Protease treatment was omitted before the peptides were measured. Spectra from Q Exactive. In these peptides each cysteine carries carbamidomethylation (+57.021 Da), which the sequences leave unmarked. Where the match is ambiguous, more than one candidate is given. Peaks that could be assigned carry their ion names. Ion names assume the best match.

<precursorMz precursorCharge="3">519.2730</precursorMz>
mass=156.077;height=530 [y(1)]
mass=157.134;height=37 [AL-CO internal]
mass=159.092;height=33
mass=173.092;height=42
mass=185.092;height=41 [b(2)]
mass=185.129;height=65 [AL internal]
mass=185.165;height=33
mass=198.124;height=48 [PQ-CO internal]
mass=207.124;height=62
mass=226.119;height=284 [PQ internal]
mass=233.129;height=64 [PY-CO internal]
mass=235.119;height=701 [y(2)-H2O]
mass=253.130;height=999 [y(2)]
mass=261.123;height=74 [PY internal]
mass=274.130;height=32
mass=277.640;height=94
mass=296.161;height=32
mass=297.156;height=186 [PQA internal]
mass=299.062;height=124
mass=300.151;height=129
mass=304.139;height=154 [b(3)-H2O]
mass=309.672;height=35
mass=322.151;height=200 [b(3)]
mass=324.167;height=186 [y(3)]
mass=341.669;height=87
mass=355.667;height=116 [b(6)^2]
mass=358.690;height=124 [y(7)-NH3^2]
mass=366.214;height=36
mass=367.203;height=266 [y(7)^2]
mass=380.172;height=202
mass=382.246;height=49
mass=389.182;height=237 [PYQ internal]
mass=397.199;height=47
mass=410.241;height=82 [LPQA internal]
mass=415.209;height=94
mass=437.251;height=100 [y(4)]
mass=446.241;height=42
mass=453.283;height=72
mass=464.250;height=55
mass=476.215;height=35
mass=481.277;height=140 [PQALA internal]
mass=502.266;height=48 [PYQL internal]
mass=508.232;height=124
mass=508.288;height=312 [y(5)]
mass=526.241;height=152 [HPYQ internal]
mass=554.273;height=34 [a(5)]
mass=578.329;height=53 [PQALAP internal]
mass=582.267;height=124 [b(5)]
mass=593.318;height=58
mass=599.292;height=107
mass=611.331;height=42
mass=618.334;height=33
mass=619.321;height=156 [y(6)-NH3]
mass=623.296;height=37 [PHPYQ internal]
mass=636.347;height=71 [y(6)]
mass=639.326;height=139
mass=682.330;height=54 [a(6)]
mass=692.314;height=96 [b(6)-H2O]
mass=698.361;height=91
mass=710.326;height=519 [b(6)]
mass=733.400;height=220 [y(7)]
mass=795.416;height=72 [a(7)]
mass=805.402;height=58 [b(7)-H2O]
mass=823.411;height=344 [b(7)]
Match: SPHPYQLPQALAPH
Probability: 0.99
Chemical formula: C72H106N20O19
Calculated mass: 1554.7943 Da
Explained intensity: 78%